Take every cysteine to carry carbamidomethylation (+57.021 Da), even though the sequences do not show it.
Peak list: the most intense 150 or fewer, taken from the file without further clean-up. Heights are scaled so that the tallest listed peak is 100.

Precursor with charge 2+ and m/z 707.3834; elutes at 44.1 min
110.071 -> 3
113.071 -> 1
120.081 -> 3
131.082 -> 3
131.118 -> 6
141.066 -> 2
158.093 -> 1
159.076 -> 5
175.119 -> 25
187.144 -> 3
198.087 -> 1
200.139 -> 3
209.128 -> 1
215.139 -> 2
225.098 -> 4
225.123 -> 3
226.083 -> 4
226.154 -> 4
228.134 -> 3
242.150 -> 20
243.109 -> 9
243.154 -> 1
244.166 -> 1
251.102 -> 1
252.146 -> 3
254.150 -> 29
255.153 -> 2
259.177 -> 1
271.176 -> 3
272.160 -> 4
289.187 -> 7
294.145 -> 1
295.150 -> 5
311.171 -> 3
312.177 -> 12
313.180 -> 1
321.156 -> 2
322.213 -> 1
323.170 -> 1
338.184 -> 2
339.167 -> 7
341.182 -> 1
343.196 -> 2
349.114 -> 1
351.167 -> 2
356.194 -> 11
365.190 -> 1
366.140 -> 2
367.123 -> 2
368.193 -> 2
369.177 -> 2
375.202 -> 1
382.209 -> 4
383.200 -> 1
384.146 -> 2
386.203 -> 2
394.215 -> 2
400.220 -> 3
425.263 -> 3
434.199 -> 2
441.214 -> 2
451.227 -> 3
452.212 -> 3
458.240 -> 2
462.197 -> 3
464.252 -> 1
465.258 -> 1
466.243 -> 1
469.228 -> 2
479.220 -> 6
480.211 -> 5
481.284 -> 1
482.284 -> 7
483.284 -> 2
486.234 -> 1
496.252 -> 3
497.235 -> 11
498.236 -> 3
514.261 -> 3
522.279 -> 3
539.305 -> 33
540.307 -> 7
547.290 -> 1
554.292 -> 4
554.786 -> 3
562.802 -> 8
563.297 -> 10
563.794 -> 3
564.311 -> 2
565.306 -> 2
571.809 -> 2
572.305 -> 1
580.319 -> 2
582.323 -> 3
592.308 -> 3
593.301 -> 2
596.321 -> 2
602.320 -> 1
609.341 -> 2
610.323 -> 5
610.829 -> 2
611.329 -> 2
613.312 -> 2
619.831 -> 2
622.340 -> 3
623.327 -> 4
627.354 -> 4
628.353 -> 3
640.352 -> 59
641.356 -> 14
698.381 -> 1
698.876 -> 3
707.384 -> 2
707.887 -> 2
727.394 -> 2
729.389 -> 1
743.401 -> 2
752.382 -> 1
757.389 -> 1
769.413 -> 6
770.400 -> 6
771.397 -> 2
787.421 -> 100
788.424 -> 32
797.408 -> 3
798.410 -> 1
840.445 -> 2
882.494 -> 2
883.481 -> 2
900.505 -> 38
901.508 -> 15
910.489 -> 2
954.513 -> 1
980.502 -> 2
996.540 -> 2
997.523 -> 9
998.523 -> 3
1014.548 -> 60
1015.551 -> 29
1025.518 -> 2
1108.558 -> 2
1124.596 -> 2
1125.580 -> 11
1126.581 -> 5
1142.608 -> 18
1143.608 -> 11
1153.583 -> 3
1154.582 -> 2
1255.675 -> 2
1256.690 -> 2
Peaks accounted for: 175.119 y1 | 312.177 y2 | 425.263 y3 | 482.284 y4 | 539.305 y5 | 640.352 y6 | 787.421 y7 | 394.215 y7++ | 900.505 y8 | 1014.548 y9 | 1142.608 y10 | 571.809 y10++ | 159.076 b2 | 272.160 b3 | 400.220 b4 | 514.261 b5 | 158.093 y1-NH3 | 295.150 y2-NH3 | 465.258 y4-NH3 | 522.279 y5-NH3 | 622.340 y6-H2O | 623.327 y6-NH3 | 769.413 y7-H2O | 770.400 y7-NH3 | 882.494 y8-H2O | 883.481 y8-NH3 | 996.540 y9-H2O | 997.523 y9-NH3 | 1124.596 y10-H2O | 1125.580 y10-NH3 | 562.802 y10-H2O++ | 563.297 y10-NH3++ | 619.831 y11-NH3++ | 141.066 b2-H2O | 254.150 b3-H2O | 382.209 b4-H2O | 496.252 b5-H2O | 497.235 b5-NH3 | 609.341 b6-H2O | 610.323 b6-NH3 | 757.389 b7-NH3 | 131.082 a2 | 244.166 a3 | 698.381 precursor-H2O++ | 698.876 precursor-NH3++ | 707.384 precursor++ | 187.144 internal-TL-CO | 200.139 internal-NL-CO | 215.139 internal-TL | 228.134 internal-NL | 242.150 internal-LQ | 243.109 internal-QN | 343.196 internal-TLQ | 356.194 internal-LQN | 375.202 internal-NLF | 110.071 imm H | 120.081 imm F | 243.154 internal-LQ iso1 | 255.153 b3-H2O iso1 | 313.180 y2 iso1 | 483.284 y4 iso1 | 498.236 b5-NH3 iso1 | 540.307 y5 iso1 | 563.794 y10-NH3++ iso1 | 611.329 b6-NH3 iso1 | 641.356 y6 iso1 | 707.887 precursor++ iso1 | 771.397 y7-NH3 iso1 | 788.424 y7 iso1 | 901.508 y8 iso1 | 998.523 y9-NH3 iso1 | 1015.551 y9 iso1 | 1126.581 y10-NH3 iso1 | 1143.608 y10 iso1
Best match: GTLQNLFTGGLHR
Estimated confidence: 99%
Alternatives: nothing close
Mods: none
Chemical formula: C62H100N20O18
Explained intensity: 81%
Bonds covered: 11 of 12
Precursor neutral mass: 1412.752 Da

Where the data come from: Experimental condition: run type: standard. Frag. method: HCD. Origin: chemical peptide synthesis.